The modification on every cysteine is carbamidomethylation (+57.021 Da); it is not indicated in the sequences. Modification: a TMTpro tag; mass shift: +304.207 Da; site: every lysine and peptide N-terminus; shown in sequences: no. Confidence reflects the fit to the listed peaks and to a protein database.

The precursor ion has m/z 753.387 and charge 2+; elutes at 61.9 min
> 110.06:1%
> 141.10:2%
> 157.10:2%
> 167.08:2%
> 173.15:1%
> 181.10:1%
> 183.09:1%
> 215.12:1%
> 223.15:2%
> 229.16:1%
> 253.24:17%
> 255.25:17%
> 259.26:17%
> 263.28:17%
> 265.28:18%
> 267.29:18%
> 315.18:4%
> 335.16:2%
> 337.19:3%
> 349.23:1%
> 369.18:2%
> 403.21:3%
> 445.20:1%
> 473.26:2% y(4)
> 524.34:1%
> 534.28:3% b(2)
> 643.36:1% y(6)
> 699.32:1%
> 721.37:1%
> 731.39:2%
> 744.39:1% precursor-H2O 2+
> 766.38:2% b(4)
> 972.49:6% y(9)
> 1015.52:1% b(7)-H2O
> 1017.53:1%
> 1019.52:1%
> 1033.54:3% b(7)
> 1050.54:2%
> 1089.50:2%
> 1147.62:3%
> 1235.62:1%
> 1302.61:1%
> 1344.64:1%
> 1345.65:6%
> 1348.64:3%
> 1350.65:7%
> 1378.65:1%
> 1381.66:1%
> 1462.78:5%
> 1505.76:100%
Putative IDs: {"NDMTPAVNPSR": 0.50}
Observed mass: 1504.759 Da

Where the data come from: The sample originates from Cricetulus griseus. Conditions of this sample: run type: fraction series; strain: CHO-K1 GS; material: cells; extract: tryptic peptides, high pH reversed-phase fraction; fraction: fraction 2. Digestion enzyme: trypsin. The mass spectrometer used for acquisition was timsTOF Pro.